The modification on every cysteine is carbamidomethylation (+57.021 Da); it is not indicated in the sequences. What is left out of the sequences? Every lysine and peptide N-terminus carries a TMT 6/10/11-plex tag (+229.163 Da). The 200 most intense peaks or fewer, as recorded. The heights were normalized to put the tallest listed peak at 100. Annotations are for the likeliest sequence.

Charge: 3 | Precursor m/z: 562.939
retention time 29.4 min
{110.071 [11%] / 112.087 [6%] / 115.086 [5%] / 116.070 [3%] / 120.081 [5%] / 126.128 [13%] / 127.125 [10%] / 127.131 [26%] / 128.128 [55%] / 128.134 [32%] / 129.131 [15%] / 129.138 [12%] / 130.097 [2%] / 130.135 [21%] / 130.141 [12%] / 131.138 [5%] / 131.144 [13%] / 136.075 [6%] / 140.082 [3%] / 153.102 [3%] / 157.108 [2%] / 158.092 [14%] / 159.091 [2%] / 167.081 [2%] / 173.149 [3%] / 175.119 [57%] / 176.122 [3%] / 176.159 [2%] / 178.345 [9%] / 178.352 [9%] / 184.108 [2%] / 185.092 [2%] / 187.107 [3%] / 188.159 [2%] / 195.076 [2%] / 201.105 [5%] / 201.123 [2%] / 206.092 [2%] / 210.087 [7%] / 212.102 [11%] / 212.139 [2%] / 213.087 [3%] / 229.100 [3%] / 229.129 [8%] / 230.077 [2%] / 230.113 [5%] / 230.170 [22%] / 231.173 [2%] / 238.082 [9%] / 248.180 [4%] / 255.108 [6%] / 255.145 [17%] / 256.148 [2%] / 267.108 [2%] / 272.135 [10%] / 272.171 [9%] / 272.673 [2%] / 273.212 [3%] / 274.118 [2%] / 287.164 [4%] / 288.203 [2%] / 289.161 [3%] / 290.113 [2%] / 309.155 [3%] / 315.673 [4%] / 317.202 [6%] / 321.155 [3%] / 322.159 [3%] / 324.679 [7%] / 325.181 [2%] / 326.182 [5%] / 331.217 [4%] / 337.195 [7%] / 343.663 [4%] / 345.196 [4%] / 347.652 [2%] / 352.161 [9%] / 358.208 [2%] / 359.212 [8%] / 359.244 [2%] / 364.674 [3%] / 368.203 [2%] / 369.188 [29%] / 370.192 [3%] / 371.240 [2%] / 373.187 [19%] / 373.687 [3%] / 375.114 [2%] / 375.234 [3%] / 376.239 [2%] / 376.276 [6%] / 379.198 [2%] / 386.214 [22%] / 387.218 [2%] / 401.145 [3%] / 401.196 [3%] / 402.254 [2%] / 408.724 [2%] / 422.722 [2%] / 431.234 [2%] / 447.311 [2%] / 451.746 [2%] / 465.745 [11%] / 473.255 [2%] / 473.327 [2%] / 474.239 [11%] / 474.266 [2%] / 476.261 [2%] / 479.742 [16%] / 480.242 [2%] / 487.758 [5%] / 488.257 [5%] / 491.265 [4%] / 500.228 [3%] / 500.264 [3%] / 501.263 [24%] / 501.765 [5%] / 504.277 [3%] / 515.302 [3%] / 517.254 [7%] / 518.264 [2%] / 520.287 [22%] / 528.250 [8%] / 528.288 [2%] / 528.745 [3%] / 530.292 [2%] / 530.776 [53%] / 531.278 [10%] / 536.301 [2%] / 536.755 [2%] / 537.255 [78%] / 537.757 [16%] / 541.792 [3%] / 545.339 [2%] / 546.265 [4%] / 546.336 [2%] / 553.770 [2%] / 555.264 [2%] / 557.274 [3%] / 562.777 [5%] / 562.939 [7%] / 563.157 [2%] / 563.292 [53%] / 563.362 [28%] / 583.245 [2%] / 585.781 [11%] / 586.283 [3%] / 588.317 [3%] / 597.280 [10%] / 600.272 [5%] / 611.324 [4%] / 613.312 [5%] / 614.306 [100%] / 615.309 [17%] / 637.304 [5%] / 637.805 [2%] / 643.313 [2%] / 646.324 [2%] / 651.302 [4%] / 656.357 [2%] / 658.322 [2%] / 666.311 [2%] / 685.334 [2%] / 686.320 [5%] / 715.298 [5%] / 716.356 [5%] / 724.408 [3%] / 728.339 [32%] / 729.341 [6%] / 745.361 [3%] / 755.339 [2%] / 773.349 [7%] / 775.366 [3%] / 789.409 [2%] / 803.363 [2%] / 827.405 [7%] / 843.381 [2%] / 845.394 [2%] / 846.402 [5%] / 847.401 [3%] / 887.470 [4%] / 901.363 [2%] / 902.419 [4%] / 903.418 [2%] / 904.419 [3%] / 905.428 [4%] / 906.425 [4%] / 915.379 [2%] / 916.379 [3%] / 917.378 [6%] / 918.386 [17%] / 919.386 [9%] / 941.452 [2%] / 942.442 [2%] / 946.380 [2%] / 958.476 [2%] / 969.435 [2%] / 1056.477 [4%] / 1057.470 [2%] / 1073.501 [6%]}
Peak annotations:
112.087	imm R-NH3
126.128	tag reporter
127.125	tag reporter
127.131	tag reporter
128.128	tag reporter
128.134	tag reporter
129.131	tag reporter
129.138	tag reporter
130.135	tag reporter
130.141	tag reporter
131.138	tag reporter
131.144	tag reporter
157.108	y1-H2O
158.092	y1-NH3
175.119	y1
176.122	y1 isotope
184.108	PN-CO internal
185.092	DP-CO internal
201.105	PM-CO internal
212.102	PN internal
213.087	DP internal
229.100	PM internal
230.077	ND internal
230.170	cleaved tag
231.173	cleaved tag isotope
272.135	y2-NH3
289.161	y2
315.673	b3++
331.217	a1
359.212	b1
364.674	b4-NH3++
368.203	y3-H2O
369.188	y3-NH3
370.192	y3-NH3 isotope
373.187	b4++
373.687	b4++ isotope
386.214	y3
387.218	y3 isotope
422.722	b5++
474.239	b2
479.742	b6++
480.242	b6++ isotope
500.228	y4-NH3
517.254	y4
528.250	b7-H2O++
537.255	b7++
537.757	b7++ isotope
562.939	precursor+++
585.781	b8++
586.283	b8++ isotope
597.280	y5-NH3
613.312	b3-NH3
614.306	y5
615.309	y5 isotope
651.302	b9++
728.339	b4-NH3
729.341	b4-NH3 isotope
745.361	b4
827.405	b5-NH3
843.381	y7
941.452	b6-NH3
942.442	y8
958.476	b6
1056.477	b7-NH3
1073.501	b7
Plausible peptides:
* EDRDVNDPMPNR [firm, 99%]
Modifications: only the fixed ones
Elemental formula: C65[13C]4H112N21[15N]O25S
Monoisotopic mass: 1685.7994 Da
Explained intensity: 55%
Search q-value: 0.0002
From protein: N-acetylgalactosaminyltransferase 7 (GALNT7, Q86SF2)
Observed mass: 1685.795 Da
Stretches of unproven order: none

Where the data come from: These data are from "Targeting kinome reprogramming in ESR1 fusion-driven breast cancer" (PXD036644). Species listed for the study: Homo sapiens and Mus musculus. Recorded for this sample: material: patient-derived xenograft tumor; clinical group: ER-positive breast cancer; fraction: 04. Peptides were produced with trypsin as the protease. Instrument: LTQ Orbitrap, HCD.